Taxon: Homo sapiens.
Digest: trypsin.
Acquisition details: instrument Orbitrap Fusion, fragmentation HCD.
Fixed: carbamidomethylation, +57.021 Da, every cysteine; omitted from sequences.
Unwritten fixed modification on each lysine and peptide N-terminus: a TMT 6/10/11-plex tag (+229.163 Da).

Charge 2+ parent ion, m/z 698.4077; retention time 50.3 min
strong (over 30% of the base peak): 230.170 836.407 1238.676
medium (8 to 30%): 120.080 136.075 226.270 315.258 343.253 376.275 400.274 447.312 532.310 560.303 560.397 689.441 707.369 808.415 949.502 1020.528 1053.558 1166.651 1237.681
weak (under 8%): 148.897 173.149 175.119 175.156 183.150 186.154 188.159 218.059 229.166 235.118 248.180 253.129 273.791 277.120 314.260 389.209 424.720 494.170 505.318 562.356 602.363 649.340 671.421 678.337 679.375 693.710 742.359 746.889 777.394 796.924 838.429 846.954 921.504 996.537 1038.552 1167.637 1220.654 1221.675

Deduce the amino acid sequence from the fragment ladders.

Precursor m/z 698.4077, charge 2+, neutral mass 1394.801 Da.

In the y series, reading runs from the C-terminus and begins at water plus a proton (19.018):
y1 376.275: +357.257 = K(+229.16)
y2 447.312: +71.037 = A
y3 560.397: +113.085 = L/I
y4 689.441: +129.044 = E
y6 996.537: +307.096 = perhaps C(+57.02) + F (order unknown)
y7 1053.558: +57.021 = G
End of the y ladder to MH+: 342.25 = L/I with the terminal +229.16

b ions in order from the N-terminus, measured from a proton (1.007):
b1 343.253: +342.246 = L/I with the terminal +229.16
b2 400.274: +57.021 = G
b3 560.303: +160.029 = C(+57.02)
b4 707.369: +147.066 = F
b5 836.407: +129.038 = E
b6 949.502: +113.095 = L/I
b7 1020.528: +71.026 = A
MH+ less water exceeds the last b ion by 357.27, corresponding to K(+229.16)

Match: LGCFEIAK, calculated mass 1394.800 Da. The ladders do not distinguish L from I.

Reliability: confident, 99%
Matched peaks: y1 = 376.275, y2 = 447.312, y3 = 560.397, y4 = 689.441, y6 = 996.537, y7 = 1053.558, b1 = 343.253, b2 = 400.274, b3 = 560.303, b4 = 707.369, b5 = 836.407, b6 = 949.502, b7 = 1020.528, y4-H2O = 671.421, a1 = 315.258, a3 = 532.310, a4 = 679.375, a6 = 921.504, int GC = 218.059, int FE = 277.120, int GCFE = 494.170, imm(F) = 120.080, whole tag = 230.170